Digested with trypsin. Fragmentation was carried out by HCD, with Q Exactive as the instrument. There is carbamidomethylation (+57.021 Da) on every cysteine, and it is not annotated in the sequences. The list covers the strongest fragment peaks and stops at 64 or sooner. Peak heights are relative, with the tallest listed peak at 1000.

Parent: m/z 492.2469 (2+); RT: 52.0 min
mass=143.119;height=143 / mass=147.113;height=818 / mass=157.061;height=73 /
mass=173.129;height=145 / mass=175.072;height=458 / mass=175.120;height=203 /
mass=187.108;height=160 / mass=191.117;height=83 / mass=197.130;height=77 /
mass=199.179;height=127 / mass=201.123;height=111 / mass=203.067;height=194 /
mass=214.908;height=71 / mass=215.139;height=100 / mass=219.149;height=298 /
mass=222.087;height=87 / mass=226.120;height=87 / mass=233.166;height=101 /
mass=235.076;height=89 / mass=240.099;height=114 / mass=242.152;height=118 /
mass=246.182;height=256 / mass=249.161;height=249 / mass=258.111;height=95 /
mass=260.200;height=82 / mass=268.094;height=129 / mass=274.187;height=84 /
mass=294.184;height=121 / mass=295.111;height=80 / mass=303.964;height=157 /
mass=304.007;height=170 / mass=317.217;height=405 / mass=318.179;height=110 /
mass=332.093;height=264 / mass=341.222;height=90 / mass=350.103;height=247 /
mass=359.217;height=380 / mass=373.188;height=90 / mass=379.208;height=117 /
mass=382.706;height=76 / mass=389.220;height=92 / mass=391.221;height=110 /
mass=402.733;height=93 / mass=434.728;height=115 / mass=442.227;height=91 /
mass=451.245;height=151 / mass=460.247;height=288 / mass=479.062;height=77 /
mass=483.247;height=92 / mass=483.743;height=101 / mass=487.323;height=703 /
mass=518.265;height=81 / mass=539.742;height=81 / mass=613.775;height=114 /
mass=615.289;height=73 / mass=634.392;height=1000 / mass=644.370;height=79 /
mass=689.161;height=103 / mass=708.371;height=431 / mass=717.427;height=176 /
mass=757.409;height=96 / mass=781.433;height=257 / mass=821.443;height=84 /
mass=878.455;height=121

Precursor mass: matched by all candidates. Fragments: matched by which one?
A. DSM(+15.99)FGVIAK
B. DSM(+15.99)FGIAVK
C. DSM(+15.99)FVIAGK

Choice B, DSM(+15.99)FGIAVK. For the b and y ions, the match counts are 8 for A, 10 for B and 8 for C.

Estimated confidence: confident
Peak annotations:
147.113	y1
175.072	a2
203.067	b2
235.076	internal SM(+15.99)
242.152	internal GIA
246.182	y2
295.111	internal M(+15.99)F
317.217	y3
318.179	internal FGI
332.093	b3-18
350.103	b3
359.217	y7-64(2+)
382.706	y7-17(2+)
389.220	internal FGIA
391.221	y7(2+)
402.733	y8-64(2+)
434.728	y8(2+)
460.247	prec-64(2+)
483.247	prec-18(2+)
483.743	prec-17(2+)
487.323	y5
634.392	y6
717.427	y7-64
781.433	y7